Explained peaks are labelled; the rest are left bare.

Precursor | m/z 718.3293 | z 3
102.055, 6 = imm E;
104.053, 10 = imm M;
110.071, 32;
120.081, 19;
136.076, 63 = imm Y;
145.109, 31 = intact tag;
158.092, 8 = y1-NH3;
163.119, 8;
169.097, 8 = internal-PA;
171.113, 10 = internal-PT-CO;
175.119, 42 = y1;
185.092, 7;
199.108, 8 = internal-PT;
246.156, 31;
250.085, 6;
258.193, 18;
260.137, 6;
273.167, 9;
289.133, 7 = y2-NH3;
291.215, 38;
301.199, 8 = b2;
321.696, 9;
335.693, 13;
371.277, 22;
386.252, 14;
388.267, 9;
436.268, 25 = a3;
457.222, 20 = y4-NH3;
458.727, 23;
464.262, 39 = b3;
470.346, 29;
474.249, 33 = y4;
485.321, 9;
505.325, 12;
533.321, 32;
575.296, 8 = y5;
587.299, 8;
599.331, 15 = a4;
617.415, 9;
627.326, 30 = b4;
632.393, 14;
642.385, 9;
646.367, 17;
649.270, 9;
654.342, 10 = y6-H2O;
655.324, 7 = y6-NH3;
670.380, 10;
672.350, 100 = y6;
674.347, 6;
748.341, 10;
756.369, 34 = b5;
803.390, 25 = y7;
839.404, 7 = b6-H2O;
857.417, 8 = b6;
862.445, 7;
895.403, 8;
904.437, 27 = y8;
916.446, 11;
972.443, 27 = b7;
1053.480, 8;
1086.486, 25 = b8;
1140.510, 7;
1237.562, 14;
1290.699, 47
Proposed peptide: (itraq4)-VGYYETDNYTMPTPAMR
Certainty: confident
Mods: an iTRAQ 4-plex tag on the N-terminus | Formula: C92[13C]3H141N22[15N]O30S2 | Explained intensity: 54% | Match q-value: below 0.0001 | From protein: Fatty-acid amide hydrolase 1 (Faah, O08914) | Location: 327-343 | Organism: Mus musculus | Neutral mass: 2151.966 Da | Order not shown by the fragments: V1-G2, P14-M16

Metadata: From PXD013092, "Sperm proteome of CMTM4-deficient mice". Organism of origin: Mus musculus. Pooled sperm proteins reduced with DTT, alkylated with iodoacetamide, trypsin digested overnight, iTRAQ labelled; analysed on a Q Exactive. Conditions of this sample: material: sperm; itraq mix: Cmtm4 knockout and wild type. The proteins were cleaved with trypsin. Measured on Q Exactive.